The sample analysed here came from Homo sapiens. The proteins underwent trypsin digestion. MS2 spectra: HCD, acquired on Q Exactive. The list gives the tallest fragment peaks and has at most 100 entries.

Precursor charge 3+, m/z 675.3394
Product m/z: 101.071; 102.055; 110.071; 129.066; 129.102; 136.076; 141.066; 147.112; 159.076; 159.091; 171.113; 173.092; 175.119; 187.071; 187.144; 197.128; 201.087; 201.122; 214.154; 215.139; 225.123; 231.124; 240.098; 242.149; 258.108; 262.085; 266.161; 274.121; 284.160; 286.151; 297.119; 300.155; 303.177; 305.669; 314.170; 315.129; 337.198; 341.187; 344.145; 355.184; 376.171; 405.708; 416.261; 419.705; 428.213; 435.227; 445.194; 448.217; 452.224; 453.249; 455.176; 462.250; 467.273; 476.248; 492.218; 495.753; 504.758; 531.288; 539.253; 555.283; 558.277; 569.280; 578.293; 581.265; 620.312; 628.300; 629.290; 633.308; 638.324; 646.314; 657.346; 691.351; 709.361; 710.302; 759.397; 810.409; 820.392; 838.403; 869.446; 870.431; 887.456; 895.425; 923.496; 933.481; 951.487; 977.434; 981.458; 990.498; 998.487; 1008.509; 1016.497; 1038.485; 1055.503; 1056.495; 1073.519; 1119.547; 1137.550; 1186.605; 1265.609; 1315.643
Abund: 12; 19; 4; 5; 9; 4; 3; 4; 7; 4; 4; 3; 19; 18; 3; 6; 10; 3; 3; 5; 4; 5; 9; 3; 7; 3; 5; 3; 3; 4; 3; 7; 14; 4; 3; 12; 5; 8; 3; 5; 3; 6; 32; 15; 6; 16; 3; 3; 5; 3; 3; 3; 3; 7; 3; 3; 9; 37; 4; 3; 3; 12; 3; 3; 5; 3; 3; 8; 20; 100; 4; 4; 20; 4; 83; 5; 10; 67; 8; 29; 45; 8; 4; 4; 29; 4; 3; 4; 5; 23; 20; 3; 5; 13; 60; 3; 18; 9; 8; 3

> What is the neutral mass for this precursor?
2022.996 Da, i.e. (m/z − 1.00728) × 3.

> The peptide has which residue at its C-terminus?
Arginine (R).

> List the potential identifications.
KHADSVAELGEQIDS[Formyl]LQR (0.90)

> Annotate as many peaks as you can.
646.314 is y5, 759.397 is y6, 838.403 is b8, 1073.519 is y9, 887.456 is y7, 531.288 is y4, 416.261 is y3, 951.487 is b9, 870.431 is y7-NH3, 1008.509 is b10, 709.361 is b7, 1016.497 is y8, 638.324 is b6, 102.055 is imm. E, 175.119 is y1, 187.071 is int AD, 1137.550 is b11, 435.227 is y7-H2O++, 419.705 is b8++, 303.177 is y2, 1056.495 is y9-NH3, 315.129 is int GEQ, 101.071 is imm. Q, 569.280 is b11++, 201.087 is int AE, 820.392 is b8-H2O, 504.758 is b10++, 1186.605 is y10, 240.098 is int EQ-H2O, 1265.609 is b12, 633.308 is b12++, 869.446 is y7-H2O, 258.108 is int EQ, 159.076 is int AD-CO, 476.248 is b9++, 300.155 is int VAE, 428.213 is int LGEQ, 266.161 is b2, 452.224 is b4, 337.198 is b3, 1055.503 is y9-H2O, 810.409 is a8, 620.312 is b6-H2O, 998.487 is y8-H2O, 355.184 is b7++, 171.113 is int VA, 286.151 is y2-NH3, 933.481 is b9-H2O, 923.496 is a9, 110.071 is imm. H, 691.351 is b7-H2O, 990.498 is b10-H2O, 539.253 is b5, 214.154 is int QI-CO, 242.149 is int QI, 629.290 is y5-NH3, 297.119 is int GEQ-H2O, 1119.547 is b11-H2O, 173.092 is int AE-CO, 1315.643 is y11, 628.300 is y5-H2O, 314.170 is int AEL, 495.753 is b10-H2O++, 344.145 is int IDS[Formyl]

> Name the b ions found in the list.
b2, b3, b4, b5, b6, b7, b8, b9, b10, b11 and b12.

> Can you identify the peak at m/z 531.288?
The peak at m/z 531.288 comes from y4, that is, the last 4 residues (SLQR), charge 1+.

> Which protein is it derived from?
Myosin-4 (MYH4, Q9Y623), residues 1199 to 1216.

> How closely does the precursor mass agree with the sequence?
Calculated m/z: 675.3396; error: -0.3 ppm.